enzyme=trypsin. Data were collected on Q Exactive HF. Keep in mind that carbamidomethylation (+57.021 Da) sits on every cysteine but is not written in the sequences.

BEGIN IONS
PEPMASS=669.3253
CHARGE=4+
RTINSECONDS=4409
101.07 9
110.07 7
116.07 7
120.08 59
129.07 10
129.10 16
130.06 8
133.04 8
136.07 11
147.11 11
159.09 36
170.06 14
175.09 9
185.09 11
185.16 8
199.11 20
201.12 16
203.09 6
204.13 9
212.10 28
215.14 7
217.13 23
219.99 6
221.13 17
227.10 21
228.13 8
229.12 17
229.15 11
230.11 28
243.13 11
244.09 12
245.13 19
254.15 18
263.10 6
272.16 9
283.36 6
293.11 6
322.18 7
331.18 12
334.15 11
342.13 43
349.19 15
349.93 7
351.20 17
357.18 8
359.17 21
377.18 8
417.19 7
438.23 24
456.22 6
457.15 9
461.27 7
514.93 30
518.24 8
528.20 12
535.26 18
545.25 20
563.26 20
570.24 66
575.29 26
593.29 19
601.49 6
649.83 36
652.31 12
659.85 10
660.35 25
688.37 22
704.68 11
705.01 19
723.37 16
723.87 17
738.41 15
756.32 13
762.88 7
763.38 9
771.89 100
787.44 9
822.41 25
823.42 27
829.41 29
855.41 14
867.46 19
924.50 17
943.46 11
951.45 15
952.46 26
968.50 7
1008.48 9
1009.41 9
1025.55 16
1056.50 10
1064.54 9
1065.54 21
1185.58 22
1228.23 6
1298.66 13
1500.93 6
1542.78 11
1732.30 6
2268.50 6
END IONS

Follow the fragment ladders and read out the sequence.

In neutral form, the 4+ precursor at m/z 669.3253 has a mass of 2673.272 Da.

From the C-terminus, the y series, with water plus one proton (19.018) as its origin:
y1 147.11: +128.09 = K
y2 204.13: +57.02 = G
y3 351.20: +147.07 = F
y4 438.23: +87.03 = S
y5 575.29: +137.06 = H
y6 688.37: +113.08 = L/I
y7 787.44: +99.07 = V
y8 924.50: +137.06 = H
y9 1025.55: +101.05 = T
y10 1185.58: +160.03 = C(+57.02)
y11 1298.66: +113.08 = L/I
y13 1542.78: +244.12 = a gap that fits F + P, or L/I + M (order open)
How far from the last y ion to MH+? 1131.50 = an open gap

Take a proton (1.007) as the start and read the b series from the N-terminus:
b(n) 129.07: +128.06 = a gap that fits Q, or A + G (order open)
b(n) 230.11: +101.04 = T
b(n) 377.18: +147.07 = F
b(n) 563.26: +186.08 = W

Across the two ladders, b 563.26 to the complement of y 1542.78: 569.25 = an open gap

Putting the steps together: {128.06}TFW{569.25}{244.12}LCTHVLHSFGK. This is not a full sequence. L stands for leucine or isoleucine, which have the same mass.

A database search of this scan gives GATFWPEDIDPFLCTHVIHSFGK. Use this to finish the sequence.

- GA: calculated 128.059, observed 128.06
- PEDID: calculated 569.233, observed 569.25
- PF: calculated 244.121, observed 244.12
The peptide's calculated mass is 2673.269 Da.

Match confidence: almost certain, 99%
Ion assignments: 147.11 [y1], 204.13 [y2], 351.20 [y3], 438.23 [y4], 575.29 [y5], 688.37 [y6], 787.44 [y7], 924.50 [y8], 1025.55 [y9], 1185.58 [y10], 593.29 [y10 2+], 1298.66 [y11], 649.83 [y11 2+], 723.37 [y12 2+], 1542.78 [y13], 771.89 [y13 2+], 514.93 [y13 3+], 829.41 [y14 2+], 943.46 [y16 2+], 1056.50 [y18 2+], 704.68 [y18 3+], 129.07 [b2], 230.11 [b3], 377.18 [b4], 563.26 [b5], 129.10 [y1-H2O], 762.88 [y13-H2O 2+], 763.38 [y13-NH3 2+], 212.10 [b3-H2O], 359.17 [b4-H2O], 545.25 [b5-H2O], 101.07 [a2], 349.19 [a4], 535.26 [a5], 199.11 [PE-CO internal], 201.12 [DI-CO internal], 217.13 [PF-CO internal], 227.10 [PE internal], 229.12 [DI internal], 245.13 [PF internal], 334.15 [FW internal], 342.13 [PED internal], 518.24 [PFLC internal], 528.20 [WPED internal], 570.24 [PEDID internal], 110.07 [imm(H)], 120.08 [imm(F)], 133.04 [imm(C(cam))], 159.09 [imm(W)], 705.01 [y18 3+ M+1], 723.87 [y12 2+ M+1]